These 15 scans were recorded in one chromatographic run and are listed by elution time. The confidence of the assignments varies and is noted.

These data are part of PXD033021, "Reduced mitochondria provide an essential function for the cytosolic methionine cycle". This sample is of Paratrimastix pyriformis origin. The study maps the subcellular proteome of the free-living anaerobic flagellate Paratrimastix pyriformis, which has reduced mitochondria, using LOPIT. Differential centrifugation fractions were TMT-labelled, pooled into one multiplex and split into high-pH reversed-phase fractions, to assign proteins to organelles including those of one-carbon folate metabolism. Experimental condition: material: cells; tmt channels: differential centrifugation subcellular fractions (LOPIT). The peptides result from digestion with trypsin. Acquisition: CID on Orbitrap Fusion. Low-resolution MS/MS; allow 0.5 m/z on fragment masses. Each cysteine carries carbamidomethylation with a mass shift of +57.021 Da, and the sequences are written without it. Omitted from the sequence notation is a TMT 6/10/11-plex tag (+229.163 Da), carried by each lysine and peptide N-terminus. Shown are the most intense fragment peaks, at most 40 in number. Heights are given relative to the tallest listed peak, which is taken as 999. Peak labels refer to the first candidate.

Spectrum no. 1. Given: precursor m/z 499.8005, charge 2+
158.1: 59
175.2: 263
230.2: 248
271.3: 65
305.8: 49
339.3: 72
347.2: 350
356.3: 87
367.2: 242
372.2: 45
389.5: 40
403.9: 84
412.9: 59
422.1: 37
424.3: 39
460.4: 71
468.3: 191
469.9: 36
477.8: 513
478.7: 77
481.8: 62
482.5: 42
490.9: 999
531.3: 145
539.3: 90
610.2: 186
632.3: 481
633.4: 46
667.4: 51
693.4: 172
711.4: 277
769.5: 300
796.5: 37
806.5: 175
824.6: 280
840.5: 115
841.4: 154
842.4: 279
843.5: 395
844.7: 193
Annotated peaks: 490.9 [precursor-H2O^2]; 632.3 [y6]; 347.2 [b5-H2O^2]; 824.6 [b6]; 711.4 [b5]; 175.2 [y1]; 367.2 [b1]; 468.3 [b2]; 610.2 [b4]; 806.5 [b6-H2O]; 693.4 [b5-H2O]; 531.3 [y5]; 539.3 [b3]; 356.3 [b5^2]; 339.3 [a1]; 460.4 [y4]; 271.3 [y2-NH3]; 158.1 [y1-NH3]; 305.8 [b4^2]; 633.4 [y6 isotope]; 372.2 [y3-NH3]; 796.5 [a6]
Best hit: HTAATLR
Match probability: 99%
PTMs: only the fixed ones
Formula: C40[13C]4H76N13[15N]O12
Matched intensity: 62%
Precursor neutral mass: 997.586 Da
Stretches of unproven order: none

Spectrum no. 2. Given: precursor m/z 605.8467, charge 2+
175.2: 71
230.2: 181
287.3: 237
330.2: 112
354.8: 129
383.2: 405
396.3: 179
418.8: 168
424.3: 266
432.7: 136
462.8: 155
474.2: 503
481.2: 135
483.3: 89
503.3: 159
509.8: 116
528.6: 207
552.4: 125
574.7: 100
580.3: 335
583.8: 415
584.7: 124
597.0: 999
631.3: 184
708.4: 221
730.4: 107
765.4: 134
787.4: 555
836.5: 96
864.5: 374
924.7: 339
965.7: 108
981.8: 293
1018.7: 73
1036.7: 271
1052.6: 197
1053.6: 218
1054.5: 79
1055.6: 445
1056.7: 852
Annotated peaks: 597.0 [precursor-H2O^2]; 787.4 [y8]; 383.2 [b6^2]; 864.5 [b7]; 924.7 [y9]; 580.3 [b4]; 1036.7 [b9]; 424.3 [b2]; 287.3 [b1]; 708.4 [b5]; 631.3 [y6]; 396.3 [a2]; 503.3 [y5]; 462.8 [y9^2]; 432.7 [b7^2]; 481.2 [b3]; 765.4 [b6]; 354.8 [b5^2]; 552.4 [a4]; 330.2 [y3-NH3]; 965.7 [b8]; 730.4 [y7]; 483.3 [b8^2]; 1018.7 [b9-H2O]; 175.2 [y1]
Best hit: GHGVQGVTAR
Match probability: 99%
PTMs: only the fixed ones
Formula: C48[13C]4H88N17[15N]O15
Matched intensity: 60%
Precursor neutral mass: 1209.679 Da
Stretches of unproven order: none

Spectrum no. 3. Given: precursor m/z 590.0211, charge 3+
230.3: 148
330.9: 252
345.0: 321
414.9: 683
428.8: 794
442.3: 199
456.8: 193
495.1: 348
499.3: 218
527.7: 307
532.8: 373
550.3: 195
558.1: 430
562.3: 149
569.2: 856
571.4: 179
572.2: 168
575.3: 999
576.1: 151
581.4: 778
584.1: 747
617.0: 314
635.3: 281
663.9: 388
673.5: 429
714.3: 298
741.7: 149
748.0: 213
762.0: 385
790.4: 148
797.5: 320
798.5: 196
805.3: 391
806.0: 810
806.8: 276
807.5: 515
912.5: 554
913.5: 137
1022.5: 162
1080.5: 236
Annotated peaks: 428.8 [b4^2]; 584.1 [precursor-H2O^3]; 912.5 [y9]; 663.9 [b9^2]; 762.0 [b11^2]; 345.0 [y3 or b2^2]; 797.5 [b12^2]; 527.7 [b6^2]; 714.3 [y7]; 635.3 [b8^2]; 1080.5 [y11]; 499.3 [y5]; 442.3 [y4]; 456.8 [y9^2]; 571.4 [b7^2]; 562.3 [b7-H2O^2]; 913.5 [y9 isotope]
Best hit: KTPAPTSQGPVAR
Match probability: 99%
PTMs: only the fixed ones
Formula: C72[13C]8H136N20[15N]2O22
Matched intensity: 39%
Precursor neutral mass: 1767.041 Da
Stretches of unproven order: K1-T2, P3-A4, P5-T6, P10-V11

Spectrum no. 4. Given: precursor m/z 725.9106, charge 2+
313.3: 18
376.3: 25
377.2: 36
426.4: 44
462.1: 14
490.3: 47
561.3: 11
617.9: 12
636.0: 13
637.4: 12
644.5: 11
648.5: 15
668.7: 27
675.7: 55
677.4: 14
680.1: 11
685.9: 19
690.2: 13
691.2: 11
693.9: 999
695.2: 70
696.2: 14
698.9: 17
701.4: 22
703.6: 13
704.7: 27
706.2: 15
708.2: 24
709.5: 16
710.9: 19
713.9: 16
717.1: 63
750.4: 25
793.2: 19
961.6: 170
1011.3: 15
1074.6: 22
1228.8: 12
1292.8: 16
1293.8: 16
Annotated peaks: 961.6 [y6]; 717.1 [precursor-H2O^2]; 490.3 [b2]; 377.2 [b1]; 376.3 [y1]; 750.4 [y4]; 701.4 [b4]; 1074.6 [y7]
Best hit: M(+15.99)IPNPNYK
Match probability: 95%
PTMs: oxidation on M1
Formula: C60[13C]8H109N13[15N]2O17S
Matched intensity: 20%
Precursor neutral mass: 1449.807 Da
Stretches of unproven order: P3-N4, P5-Y7

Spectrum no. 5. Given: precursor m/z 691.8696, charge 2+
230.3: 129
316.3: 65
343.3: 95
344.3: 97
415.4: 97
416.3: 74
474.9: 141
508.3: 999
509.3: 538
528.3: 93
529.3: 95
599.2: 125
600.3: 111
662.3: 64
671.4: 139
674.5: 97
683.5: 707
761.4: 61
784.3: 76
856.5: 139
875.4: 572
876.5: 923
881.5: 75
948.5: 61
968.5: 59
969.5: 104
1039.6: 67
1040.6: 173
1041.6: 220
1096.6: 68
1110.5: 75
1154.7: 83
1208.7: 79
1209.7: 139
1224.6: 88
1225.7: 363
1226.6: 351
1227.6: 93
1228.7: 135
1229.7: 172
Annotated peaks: 508.3 [y4]; 875.4 [b6]; 1040.6 [y9]; 671.4 [b4-H2O]; 343.3 [b1]; 1208.7 [b9]
Best hit: ICSVADSFVR
Match probability: 90%
PTMs: only the fixed ones
Formula: C57[13C]4H100N15[15N]O18S
Matched intensity: 26%
Precursor neutral mass: 1381.725 Da
Stretches of unproven order: C2-D6, S7-V9

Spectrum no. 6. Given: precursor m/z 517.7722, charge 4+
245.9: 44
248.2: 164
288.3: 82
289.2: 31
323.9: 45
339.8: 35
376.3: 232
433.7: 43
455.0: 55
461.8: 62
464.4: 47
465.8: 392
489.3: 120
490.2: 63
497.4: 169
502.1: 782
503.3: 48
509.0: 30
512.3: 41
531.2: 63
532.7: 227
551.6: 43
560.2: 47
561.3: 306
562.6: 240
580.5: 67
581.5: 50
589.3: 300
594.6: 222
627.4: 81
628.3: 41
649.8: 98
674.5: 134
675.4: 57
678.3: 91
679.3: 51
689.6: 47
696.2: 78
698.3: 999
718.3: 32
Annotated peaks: 698.3 [y11^2]; 465.8 [y11^3]; 561.3 [b3]; 594.6 [b13^3]; 674.5 [b4]; 678.3 [y5]; 288.3 [y2]; 627.4 [b9^2]; 531.2 [y4]; 675.4 [b4 isotope]; 679.3 [y5 isotope]; 512.3 [b7^2]
Best hit: LM(+15.99)ALPHDVMHFNELR
Match probability: 99%
PTMs: oxidation on M2
Formula: C89[13C]4H147N24[15N]O24S2
Matched intensity: 44%
Precursor neutral mass: 2067.060 Da
Stretches of unproven order: L1-A3, P5-D7, V8-M9, N12-E13, L14-R15

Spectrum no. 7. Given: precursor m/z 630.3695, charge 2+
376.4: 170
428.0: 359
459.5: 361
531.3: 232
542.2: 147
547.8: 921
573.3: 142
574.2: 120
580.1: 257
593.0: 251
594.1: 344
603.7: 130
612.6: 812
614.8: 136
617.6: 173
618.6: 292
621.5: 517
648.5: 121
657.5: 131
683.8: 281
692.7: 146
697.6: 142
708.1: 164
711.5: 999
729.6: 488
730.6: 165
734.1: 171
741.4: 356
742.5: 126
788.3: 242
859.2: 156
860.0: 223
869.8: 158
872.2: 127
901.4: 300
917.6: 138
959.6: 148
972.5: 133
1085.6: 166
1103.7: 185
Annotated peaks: 621.5 [precursor-H2O^2]; 901.4 [b6]; 788.3 [b5]; 531.3 [b3]; 1085.6 [b8]; 959.6 [y8]
Best hit: ATEWALIAR
Match probability: 90%
PTMs: only the fixed ones
Formula: C55[13C]4H95N14[15N]O15
Matched intensity: 15%
Precursor neutral mass: 1258.724 Da
Stretches of unproven order: T2-E3, W4-A5, I7-A8

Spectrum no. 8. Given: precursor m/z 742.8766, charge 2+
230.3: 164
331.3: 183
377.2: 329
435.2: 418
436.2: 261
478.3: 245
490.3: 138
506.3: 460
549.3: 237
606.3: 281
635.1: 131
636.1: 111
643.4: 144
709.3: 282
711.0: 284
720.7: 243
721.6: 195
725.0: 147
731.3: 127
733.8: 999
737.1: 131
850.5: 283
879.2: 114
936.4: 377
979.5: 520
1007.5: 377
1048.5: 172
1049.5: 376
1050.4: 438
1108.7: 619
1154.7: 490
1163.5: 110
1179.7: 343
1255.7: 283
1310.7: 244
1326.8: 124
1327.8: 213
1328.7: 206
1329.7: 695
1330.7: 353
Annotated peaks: 733.8 [precursor-H2O^2]; 1108.7 [b8]; 979.5 [b7]; 1154.7 [y10]; 506.3 [y4]; 936.4 [y8]; 1007.5 [y9]; 1179.7 [b9]; 377.2 [y3]; 850.5 [b6]; 606.3 [b4]; 478.3 [b2]; 1310.7 [b10]; 549.3 [b3]; 331.3 [b1]; 731.3 [y6-NH3]
Best hit: TFAGMLEEAMR
Match probability: 99%
PTMs: only the fixed ones
Formula: C61[13C]4H106N15[15N]O19S2
Matched intensity: 52%
Precursor neutral mass: 1483.739 Da
Stretches of unproven order: M5-L6

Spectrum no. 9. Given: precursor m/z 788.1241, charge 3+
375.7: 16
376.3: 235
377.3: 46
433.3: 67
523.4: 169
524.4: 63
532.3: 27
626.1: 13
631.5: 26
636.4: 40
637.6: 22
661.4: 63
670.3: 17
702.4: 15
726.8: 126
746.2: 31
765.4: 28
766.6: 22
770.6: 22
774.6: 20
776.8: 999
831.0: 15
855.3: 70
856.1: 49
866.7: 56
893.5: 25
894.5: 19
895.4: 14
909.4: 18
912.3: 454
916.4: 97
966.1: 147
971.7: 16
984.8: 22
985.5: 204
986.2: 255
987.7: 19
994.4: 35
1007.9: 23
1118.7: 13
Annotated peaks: 376.3 [y1]; 985.5 [b19-H2O^2 or b19-NH3^2]; 916.4 [b17^2]; 433.3 [y2]; 866.7 [b16^2]; 377.3 [y1 isotope]; 994.4 [b19^2]; 746.2 [b13^2]; 765.4 [b14-H2O^2]; 532.3 [y3]; 631.5 [y4]
Best hit: GFASQDAIVGPFAGIAVVGK
Match probability: 90%
PTMs: only the fixed ones
Formula: C104[13C]8H178N24[15N]2O29
Matched intensity: 24%
Precursor neutral mass: 2361.350 Da
Stretches of unproven order: G1-A13, G14-A16

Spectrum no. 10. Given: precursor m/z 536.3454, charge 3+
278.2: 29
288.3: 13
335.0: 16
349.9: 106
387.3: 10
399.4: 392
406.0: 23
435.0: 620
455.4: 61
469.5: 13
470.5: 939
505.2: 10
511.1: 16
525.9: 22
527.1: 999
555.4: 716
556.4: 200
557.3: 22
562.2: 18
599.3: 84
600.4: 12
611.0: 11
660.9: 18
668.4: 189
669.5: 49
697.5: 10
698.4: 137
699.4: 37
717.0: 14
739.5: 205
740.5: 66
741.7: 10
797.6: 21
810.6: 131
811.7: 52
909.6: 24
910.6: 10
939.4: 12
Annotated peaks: 527.1 [b10^2]; 470.5 [b9^2]; 555.4 [y5]; 435.0 [b8^2]; 399.4 [b7^2]; 739.5 [y7]; 556.4 [y5 isotope]; 668.4 [y6]; 698.4 [b6]; 810.6 [y8]; 349.9 [b6^2]; 599.3 [b5]; 740.5 [y7 isotope]; 455.4 [y9^2]; 811.7 [y8 isotope]; 669.5 [y6 isotope]; 699.4 [b6 isotope]; 278.2 [y5^2]; 909.6 [y9]; 406.0 [y8^2]; 797.6 [b7]; 600.4 [b5 isotope]; 910.6 [y9 isotope]
Best hit: GVAAAVVAALPAVLR
Match probability: 99%
PTMs: only the fixed ones
Formula: C71[13C]4H132N19[15N]O18
Matched intensity: 96%
Precursor neutral mass: 1606.014 Da
Stretches of unproven order: G1-A5, P11-R15

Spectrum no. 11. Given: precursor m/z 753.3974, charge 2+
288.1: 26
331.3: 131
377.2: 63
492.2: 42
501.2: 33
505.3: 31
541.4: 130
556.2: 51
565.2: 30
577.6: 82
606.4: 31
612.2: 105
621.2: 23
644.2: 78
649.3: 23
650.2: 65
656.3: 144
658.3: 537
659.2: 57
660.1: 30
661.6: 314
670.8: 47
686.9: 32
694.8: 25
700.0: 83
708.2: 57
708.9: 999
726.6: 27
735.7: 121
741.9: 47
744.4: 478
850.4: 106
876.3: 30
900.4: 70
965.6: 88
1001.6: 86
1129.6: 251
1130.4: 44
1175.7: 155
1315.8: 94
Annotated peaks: 744.4 [precursor-H2O^2]; 1129.6 [b8]; 1175.7 [y10]; 656.3 [b4]; 331.3 [b1]; 541.4 [b3]; 850.4 [y7]; 1315.8 [b9]; 965.6 [y8]; 1001.6 [b7]; 900.4 [b6]; 377.2 [y3]; 606.4 [y5]; 505.3 [y4]
Best hit: TPLDPFTQWTA
Match probability: 99%
PTMs: only the fixed ones
Formula: C68[13C]4H105N14[15N]O20
Matched intensity: 38%
Precursor neutral mass: 1504.780 Da
Stretches of unproven order: P2-L3, P5-F6, T10-A11

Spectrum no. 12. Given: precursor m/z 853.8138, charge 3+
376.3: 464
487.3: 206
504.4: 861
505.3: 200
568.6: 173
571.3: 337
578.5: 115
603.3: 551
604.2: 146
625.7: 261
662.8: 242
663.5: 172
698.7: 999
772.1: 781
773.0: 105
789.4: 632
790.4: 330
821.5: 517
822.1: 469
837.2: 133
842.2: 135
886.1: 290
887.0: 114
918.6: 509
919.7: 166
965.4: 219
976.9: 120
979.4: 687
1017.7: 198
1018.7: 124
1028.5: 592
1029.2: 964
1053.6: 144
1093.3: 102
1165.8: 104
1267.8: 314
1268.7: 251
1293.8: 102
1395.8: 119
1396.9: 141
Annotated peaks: 698.7 [b12^2]; 504.4 [y2]; 772.1 [b13^2]; 979.4 [b16^2]; 789.4 [y4]; 1028.5 [b17^2]; 603.3 [y3]; 821.5 [b14^2]; 918.6 [y5]; 376.3 [y1]; 571.3 [b3]; 790.4 [y4 isotope]; 1267.8 [b10]; 886.1 [b15^2]; 1268.7 [b10 isotope]; 662.8 [b11^2]; 965.4 [b7-NH3]; 487.3 [y2-NH3]; 505.3 [y2 isotope]; 1017.7 [y6]; 919.7 [y5 isotope]; 604.2 [y3 isotope]; 1053.6 [b8]; 1018.7 [y6 isotope]; 1395.8 [b12]
Best hit: VEIPQEGATLGAFVEWVQK
Match probability: 99%
PTMs: only the fixed ones
Formula: C113[13C]8H189N25[15N]2O33
Matched intensity: 75%
Precursor neutral mass: 2558.420 Da
Stretches of unproven order: V1-I3, P4-A8, T9-L10

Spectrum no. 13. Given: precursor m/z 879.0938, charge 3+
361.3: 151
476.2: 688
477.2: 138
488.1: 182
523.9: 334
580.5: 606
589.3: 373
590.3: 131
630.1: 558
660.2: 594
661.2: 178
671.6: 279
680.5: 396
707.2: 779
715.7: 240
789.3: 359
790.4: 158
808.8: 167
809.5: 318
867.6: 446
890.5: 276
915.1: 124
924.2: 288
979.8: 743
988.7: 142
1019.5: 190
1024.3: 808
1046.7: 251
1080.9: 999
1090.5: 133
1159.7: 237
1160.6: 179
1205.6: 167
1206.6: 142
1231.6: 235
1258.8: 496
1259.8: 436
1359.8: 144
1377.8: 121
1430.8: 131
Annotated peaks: 1080.9 [b19^2]; 1024.3 [b18^2]; 707.2 [b12-H2O^2]; 979.8 [b17-H2O^2]; 476.2 [y4]; 580.5 [b9^2]; 660.2 [y6]; 630.1 [b10^2 or y12-H2O^2]; 1258.8 [b10]; 1259.8 [b10 isotope]; 680.5 [b11^2]; 589.3 [y5]; 789.3 [y7]; 924.2 [b16^2]; 671.6 [b11-H2O^2]; 890.5 [y8]; 1046.7 [b8]; 715.7 [b12^2 or b5]; 1159.7 [b9]; 1019.5 [y9]; 1160.6 [b9 isotope]; 661.2 [y6 isotope]; 1205.6 [y11]; 808.8 [b14^2]; 790.4 [y7 isotope]; 361.3 [y3]; 1359.8 [b11]; 988.7 [b17^2]; 1206.6 [y11 isotope]; 477.2 [y4 isotope]; 1090.5 [y10]; 1430.8 [b12]; 590.3 [y5 isotope]; 915.1 [b16-H2O^2]; 1377.8 [y13]
Best hit: AGEDLMEALVTADAETEALDDAR
Match probability: 99%
PTMs: only the fixed ones
Formula: C106[13C]4H180N27[15N]O44S
Matched intensity: 89%
Precursor neutral mass: 2634.260 Da
Stretches of unproven order: A1-A8, D21-R23

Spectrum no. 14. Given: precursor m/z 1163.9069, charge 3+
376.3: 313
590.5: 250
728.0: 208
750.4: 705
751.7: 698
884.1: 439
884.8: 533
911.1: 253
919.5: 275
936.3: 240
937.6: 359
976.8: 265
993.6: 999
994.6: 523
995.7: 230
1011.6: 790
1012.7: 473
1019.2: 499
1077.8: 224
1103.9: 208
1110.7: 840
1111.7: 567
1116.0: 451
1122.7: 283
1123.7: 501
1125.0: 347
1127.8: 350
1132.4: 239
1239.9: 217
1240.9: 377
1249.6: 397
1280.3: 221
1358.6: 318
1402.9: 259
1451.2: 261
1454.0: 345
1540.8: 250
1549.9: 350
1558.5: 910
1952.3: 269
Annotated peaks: 993.6 [y6]; 1110.7 [b8]; 1011.6 [b7]; 750.4 [y4]; 751.7 [b5]; 1111.7 [b8 isotope]; 994.6 [y6 isotope]; 1012.7 [b7 isotope]; 884.1 [b14^2]; 1249.6 [b21^2]; 376.3 [y1]; 1122.7 [y7]; 590.5 [y3]; 936.3 [y5]; 1239.9 [b9]
Best hit: DYGSVFLVEGNENLALSCVAEGWCDVK
Match probability: 90%
PTMs: only the fixed ones
Formula: C148[13C]8H239N35[15N]2O49S2
Matched intensity: 48%
Precursor neutral mass: 3488.699 Da
Stretches of unproven order: D1-V5, F6-L7, G10-L14, A15-A20, D25-V26

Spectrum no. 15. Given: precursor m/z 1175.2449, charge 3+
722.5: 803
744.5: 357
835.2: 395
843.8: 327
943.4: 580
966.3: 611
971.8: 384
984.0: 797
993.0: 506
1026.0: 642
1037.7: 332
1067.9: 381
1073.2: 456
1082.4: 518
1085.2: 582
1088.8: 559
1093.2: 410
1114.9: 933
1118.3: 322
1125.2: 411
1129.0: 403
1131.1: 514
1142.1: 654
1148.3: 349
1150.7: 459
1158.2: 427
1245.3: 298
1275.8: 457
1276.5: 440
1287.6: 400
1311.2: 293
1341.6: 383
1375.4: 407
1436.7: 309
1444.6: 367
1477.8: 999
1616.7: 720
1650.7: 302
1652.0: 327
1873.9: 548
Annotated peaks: 1616.7 [y14]; 966.3 [y25^3]; 943.4 [b7]; 1873.9 [y16]; 1125.2 [y19^2]; 1444.6 [y12]; 1650.7 [b13]
Best hit: LLDGTDVCGDYLVWAGDGHTLLFDMLNQR
Match probability: 60%
Next best: something else [40%]
Precursor neutral mass: 3522.713 Da